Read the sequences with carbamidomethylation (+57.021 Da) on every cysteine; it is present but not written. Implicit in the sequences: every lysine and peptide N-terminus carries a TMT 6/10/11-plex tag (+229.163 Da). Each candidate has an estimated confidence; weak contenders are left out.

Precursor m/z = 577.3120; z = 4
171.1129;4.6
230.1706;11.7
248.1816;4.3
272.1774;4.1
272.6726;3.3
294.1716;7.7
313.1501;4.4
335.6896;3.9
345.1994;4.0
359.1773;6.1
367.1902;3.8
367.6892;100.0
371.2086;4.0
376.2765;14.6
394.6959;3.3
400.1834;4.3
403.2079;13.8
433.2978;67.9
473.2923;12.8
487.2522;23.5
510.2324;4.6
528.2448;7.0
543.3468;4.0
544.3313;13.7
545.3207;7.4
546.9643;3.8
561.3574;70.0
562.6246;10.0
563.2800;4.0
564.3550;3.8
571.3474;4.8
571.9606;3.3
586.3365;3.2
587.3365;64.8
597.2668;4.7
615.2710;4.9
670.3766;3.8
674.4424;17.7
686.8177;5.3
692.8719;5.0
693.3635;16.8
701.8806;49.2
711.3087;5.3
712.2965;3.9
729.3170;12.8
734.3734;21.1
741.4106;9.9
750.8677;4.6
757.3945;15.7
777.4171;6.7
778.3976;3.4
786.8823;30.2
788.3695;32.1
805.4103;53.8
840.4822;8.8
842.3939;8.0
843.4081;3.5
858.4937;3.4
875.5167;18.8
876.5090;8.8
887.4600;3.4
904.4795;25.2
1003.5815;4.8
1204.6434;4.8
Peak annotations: 561.3574 y3, 433.2978 y2, 587.3365 b4, 805.4103 b6, 701.8806 y12++, 904.4795 b7, 734.3734 b5, 875.5167 y6, 674.4424 y4, 693.3635 y12-NH3++, 376.2765 y1, 544.3313 y3-NH3, 473.2923 b3, 230.1706 intact tag, 741.4106 b6-CH4SO, 840.4822 b7-CH4SO, 528.2448 int. PTGGSQ, 777.4171 a6, 692.8719 y12-H2O++, 1204.6434 y10, 1003.5815 y7, 171.1129 int. AV, 313.1501 int. PTGG, 400.1834 int. PTGGS, 543.3468 y3-H2O, 670.3766 b5-CH4SO, 887.4600 b7-NH3, 858.4937 y6-NH3, 272.6726 y3-NH3++
Sequences that fit:
1) SGVNM(+15.99)AVPTGGSQSNIQGK (prob. 99%)
Error: +3.8 ppm; Protein: Uncharacterized protein (CHLRE_02g077850v5, A0A2K3E0A7); Position in protein: 712-730; Neutral mass: 2305.219 Da; Order not shown by the fragments: S1-V3, P8-T9, G10-S12, S14-N15

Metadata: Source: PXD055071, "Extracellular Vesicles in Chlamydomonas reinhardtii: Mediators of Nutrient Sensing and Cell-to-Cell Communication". The sample was prepared from Chlamydomonas reinhardtii. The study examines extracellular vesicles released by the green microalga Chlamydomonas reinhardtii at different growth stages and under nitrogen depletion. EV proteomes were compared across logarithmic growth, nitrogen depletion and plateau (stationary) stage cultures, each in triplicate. The sample: material: extracellular vesicles from culture medium. Protein cleavage by trypsin. Instrument = Orbitrap Fusion; fragmentation = HCD.